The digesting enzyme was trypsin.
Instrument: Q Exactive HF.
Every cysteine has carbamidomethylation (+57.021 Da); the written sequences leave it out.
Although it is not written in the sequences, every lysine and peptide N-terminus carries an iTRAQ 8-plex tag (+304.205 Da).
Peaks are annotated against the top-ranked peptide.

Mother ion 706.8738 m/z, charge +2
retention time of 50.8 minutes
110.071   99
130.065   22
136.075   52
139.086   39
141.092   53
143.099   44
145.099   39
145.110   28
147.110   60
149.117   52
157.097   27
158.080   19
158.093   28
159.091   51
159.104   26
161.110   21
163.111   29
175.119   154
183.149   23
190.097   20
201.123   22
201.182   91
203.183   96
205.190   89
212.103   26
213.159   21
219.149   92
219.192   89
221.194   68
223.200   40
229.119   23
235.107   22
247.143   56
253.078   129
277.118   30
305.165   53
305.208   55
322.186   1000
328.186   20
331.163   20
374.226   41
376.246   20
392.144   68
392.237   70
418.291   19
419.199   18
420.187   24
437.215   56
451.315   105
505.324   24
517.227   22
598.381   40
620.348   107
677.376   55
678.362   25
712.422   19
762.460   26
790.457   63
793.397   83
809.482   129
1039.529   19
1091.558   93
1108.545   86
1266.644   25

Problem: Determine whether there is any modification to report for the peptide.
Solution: Yes, the peptide bears deamidation on N7.

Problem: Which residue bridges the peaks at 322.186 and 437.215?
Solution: Gap 115.029: asparagine (N) with deamidation, residue mass 115.027.

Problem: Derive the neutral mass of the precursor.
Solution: 1411.733 Da, from (m/z − 1.00728) × 2.

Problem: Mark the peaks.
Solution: y1 (175.12); y2 (322.19); y3 (437.22); y6 (793.40); b2 (505.32); b3 (620.35); b4 (677.38); b5 (790.46); b7 (1091.56); y1-NH3 (158.09); y2-NH3 (305.17); y3-H2O (419.20); y3-NH3 (420.19); a5 (762.46); internal LD-CO (201.12); internal LD (229.12); W immonium (159.09)

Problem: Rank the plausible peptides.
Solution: SLDGLWN(deam)FR (0.99)

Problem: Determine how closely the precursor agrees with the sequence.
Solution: Calculation gives m/z 706.8774, hence an error of -5.1 ppm.

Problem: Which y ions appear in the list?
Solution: y1, y2, y3 and y6.

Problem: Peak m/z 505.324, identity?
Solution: At m/z 505.324: b2, corresponding to the first 2 residues (SL), charge 1+.

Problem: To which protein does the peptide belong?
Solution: RNA-directed DNA polymerase (C7M84_000821, A0A423TVE1), residues 1212 to 1220 (not unique: other genes encoding it, 1).